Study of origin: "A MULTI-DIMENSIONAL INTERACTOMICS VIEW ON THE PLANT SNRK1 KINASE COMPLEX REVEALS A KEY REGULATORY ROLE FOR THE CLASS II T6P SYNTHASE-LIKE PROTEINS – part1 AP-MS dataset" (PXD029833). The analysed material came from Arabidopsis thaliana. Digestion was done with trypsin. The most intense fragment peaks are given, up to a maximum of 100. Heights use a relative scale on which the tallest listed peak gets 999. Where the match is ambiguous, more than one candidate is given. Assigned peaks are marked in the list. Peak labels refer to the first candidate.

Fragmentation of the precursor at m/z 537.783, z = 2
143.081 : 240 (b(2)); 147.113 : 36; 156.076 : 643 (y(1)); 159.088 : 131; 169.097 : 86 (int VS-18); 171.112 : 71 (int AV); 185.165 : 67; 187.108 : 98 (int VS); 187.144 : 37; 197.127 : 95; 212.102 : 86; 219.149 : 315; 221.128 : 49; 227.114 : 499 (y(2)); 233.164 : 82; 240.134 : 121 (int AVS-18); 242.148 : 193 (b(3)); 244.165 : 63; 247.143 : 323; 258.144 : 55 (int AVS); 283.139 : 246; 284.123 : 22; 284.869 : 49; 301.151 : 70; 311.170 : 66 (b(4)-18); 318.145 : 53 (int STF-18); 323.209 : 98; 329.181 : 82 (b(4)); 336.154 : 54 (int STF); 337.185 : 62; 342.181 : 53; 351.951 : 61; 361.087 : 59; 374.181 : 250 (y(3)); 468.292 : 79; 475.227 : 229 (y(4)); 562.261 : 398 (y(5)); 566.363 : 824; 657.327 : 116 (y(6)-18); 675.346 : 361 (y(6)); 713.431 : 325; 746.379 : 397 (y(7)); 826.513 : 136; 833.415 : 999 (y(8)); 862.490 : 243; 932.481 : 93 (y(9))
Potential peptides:
1) AAVSALSTFAH (prob. 0.99)
Matched intensity: 59%
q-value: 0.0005
Peptide ends: one end was not made by the enzyme